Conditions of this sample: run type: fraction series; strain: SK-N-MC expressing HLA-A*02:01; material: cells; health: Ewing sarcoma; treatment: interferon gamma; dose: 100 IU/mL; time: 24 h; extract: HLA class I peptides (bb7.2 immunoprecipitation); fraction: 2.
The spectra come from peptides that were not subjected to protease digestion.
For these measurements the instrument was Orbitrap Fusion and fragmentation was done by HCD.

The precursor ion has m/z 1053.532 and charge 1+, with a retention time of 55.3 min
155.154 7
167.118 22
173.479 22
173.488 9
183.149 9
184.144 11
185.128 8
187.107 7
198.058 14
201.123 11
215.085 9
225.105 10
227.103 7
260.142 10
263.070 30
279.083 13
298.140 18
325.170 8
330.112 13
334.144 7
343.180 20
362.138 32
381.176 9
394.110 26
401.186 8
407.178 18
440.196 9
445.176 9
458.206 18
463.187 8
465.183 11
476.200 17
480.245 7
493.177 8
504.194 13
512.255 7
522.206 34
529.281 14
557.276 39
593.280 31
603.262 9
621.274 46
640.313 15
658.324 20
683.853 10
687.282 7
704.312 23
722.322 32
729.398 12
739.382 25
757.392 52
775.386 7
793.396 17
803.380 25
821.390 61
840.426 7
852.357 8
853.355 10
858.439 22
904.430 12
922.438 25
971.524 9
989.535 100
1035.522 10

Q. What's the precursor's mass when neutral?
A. The neutral mass is 1052.525 Da, from (m/z − 1.00728) × 1.

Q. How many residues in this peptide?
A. The peptide has 9 residues.

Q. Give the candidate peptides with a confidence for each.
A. KMM(ox)DVTVTI [strong]

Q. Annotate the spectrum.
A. 260.142 [b2], 407.178 [b3], 522.206 [b4], 621.274 [b5], 722.322 [b6], 821.390 [b7], 922.438 [b8], 343.180 [b3-CH4SO], 458.206 [b4-CH4SO], 504.194 [b4-H2O], 557.276 [b5-CH4SO], 603.262 [b5-H2O], 658.324 [b6-CH4SO], 704.312 [b6-H2O], 757.392 [b7-CH4SO], 803.380 [b7-H2O], 858.439 [b8-CH4SO], 904.430 [b8-H2O], 593.280 [a5], 793.396 [a7], 989.535 [precursor-CH4SO], 1035.522 [precursor-H2O], 362.138 [internal M(ox)DV], 394.110 [internal MM(ox)D], 463.187 [internal M(ox)DVT], 493.177 [internal MM(ox)DV]

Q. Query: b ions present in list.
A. b2, b3, b4, b5, b6, b7 and b8.

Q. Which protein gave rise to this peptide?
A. BOS complex subunit NOMO1 (NOMO1, Q15155), residues 676 to 684; the same sequence is also encoded elsewhere (other genes: 2).